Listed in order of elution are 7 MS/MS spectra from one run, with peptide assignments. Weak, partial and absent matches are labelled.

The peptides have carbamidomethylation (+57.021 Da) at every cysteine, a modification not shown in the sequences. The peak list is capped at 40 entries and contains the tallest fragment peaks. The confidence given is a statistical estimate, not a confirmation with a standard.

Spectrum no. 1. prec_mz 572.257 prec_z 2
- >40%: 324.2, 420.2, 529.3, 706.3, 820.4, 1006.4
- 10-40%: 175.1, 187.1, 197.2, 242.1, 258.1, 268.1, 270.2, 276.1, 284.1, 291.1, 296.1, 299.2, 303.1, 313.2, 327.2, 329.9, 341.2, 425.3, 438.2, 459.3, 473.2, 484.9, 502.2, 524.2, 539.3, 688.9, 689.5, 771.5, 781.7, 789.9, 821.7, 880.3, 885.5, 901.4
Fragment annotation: y6 (706.3); y7 +N (820.4); y8 +W (1006.4); b2 +HW (324.2); b3 +N (438.2); b4++ +P (268.1); y2-NH3 (258.1); b3-H2O (420.2); a2 (296.1)
ID: HWNPCSSQK, 0.85
Molecular formula: C48H70N16O15S
Calculated monoisotopic mass: 1142.4927 Da

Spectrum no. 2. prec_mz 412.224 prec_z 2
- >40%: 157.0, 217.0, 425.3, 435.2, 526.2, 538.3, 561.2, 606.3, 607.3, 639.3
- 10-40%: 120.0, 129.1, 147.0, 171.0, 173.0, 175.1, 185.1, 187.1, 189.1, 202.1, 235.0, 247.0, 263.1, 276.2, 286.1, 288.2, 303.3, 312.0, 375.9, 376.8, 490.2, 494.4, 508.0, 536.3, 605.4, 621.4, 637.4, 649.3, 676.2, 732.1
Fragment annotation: y1 +R (175.1); y3 +FI (435.2); y4 +T (536.3); y5 +A (607.3); b2 +TD (217.0); b6 (649.3); y1-H2O (157.0); a2 (189.1); y2 or b3 (288.2); F immonium (120.0)
ID: TDATFIR, 0.80

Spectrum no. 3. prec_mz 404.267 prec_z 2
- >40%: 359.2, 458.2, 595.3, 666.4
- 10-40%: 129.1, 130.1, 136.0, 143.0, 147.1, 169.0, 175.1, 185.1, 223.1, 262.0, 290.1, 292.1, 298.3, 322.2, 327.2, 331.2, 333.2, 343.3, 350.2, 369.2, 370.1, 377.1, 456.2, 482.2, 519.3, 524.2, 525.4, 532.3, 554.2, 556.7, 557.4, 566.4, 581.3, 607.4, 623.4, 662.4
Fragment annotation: no ion series assigned
ID: unknown

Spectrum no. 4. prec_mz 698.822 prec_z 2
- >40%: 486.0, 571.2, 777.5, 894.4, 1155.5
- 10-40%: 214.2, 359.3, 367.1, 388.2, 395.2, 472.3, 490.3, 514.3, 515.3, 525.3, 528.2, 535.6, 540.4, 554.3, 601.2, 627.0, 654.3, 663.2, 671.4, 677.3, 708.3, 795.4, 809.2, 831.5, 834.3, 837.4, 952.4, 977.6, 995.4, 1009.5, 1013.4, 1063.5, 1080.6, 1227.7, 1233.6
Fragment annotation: y3 +GYK (367.1); y4 +F (514.3); y5 +G (571.2); y6 +H (708.3); y7 +E (837.4); y8 +G (894.4); y9 +T (995.4); y10 +C (1155.5); y5-NH3 (554.3); b9-NH3 (1013.4); a2 (214.2)
ID: QLCTGEHGFGYK, 0.99
Molecular formula: C61H89N17O19S
Calculated monoisotopic mass: 1395.6241 Da

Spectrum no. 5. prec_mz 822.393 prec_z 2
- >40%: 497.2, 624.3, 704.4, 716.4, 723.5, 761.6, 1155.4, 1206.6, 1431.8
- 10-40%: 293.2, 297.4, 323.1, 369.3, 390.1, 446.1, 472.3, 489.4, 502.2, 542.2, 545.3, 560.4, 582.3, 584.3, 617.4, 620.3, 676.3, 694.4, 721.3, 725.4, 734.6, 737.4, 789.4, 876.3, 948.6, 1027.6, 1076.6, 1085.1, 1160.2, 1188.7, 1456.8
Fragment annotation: y5 (489.4); y6 +A (560.4); y7 +G (617.4); y8 +S (704.4); y9 +G (761.6); y10++ +E (446.1); y12 +GE (1076.6); y15 +PEE (1431.8); y15++ (716.4); b10 (1027.6); b12 +GA (1155.4); y5-NH3 (472.3); y13-NH3 (1188.7); b7-NH3 (737.4)
ID: VLPEEGEEGSGAGVTGR, 0.90
Molecular formula: C67H110N20O28
Calculated monoisotopic mass: 1642.7798 Da

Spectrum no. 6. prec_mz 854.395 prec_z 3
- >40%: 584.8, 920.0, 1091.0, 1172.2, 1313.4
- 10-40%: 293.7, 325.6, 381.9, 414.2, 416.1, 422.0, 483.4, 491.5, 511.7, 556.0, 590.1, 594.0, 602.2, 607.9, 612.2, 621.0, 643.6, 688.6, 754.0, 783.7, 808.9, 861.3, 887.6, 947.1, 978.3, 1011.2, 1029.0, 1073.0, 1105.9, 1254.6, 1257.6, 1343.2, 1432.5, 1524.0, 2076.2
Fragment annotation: no ion series assigned
ID: no confident match

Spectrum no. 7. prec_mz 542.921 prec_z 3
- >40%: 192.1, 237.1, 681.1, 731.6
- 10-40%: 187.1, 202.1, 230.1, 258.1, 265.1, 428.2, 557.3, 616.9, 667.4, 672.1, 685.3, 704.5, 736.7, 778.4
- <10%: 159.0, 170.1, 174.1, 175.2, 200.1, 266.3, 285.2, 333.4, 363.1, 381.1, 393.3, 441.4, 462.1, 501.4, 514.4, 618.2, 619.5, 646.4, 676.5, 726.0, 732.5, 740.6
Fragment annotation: no ion series assigned
ID: no confident match

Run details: organism=Leishmania donovani. Recorded for this sample: strain: HU3; material: promastigote cells; time: mid-logarithmic growth phase; medium: RPMI with 10% fetal bovine serum and hemin. The sample was digested using trypsin. Instrument for these spectra: LTQ Orbitrap Velos. Fragments were measured at unit resolution, so match them within 0.5 m/z.